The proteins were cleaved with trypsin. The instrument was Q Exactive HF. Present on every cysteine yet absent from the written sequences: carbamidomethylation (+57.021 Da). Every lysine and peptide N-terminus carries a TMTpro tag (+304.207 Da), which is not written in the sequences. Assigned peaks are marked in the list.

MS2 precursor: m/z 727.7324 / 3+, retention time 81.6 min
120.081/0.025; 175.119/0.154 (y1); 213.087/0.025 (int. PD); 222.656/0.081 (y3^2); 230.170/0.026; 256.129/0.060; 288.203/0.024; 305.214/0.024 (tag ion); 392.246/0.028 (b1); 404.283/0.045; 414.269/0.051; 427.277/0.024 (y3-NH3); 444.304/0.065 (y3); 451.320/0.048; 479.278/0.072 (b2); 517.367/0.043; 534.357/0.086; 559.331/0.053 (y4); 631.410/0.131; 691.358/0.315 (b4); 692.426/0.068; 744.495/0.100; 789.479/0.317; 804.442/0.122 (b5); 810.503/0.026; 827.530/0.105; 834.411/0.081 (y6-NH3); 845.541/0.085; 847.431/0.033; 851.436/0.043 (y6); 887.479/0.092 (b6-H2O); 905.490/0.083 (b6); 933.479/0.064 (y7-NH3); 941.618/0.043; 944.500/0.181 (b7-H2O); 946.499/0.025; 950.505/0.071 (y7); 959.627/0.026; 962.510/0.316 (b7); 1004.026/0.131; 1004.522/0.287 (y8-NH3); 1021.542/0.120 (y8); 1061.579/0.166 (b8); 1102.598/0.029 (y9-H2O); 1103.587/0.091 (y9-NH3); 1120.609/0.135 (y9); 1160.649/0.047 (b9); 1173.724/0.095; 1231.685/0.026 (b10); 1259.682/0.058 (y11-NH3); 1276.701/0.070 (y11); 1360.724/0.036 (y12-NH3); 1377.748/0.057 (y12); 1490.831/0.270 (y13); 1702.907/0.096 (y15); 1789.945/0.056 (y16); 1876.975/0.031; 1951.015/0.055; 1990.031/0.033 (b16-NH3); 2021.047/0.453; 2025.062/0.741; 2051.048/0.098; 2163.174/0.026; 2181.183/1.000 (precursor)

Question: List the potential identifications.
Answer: SSPDLTGVVAVYEDLRR
Est. probability: 99%

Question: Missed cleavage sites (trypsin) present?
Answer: 1, namely after R16.

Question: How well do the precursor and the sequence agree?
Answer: The computed m/z is 727.7327; the error is therefore -0.4 ppm.

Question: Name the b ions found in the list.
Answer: b1, b2, b4, b5, b6, b7, b8, b9 and b10.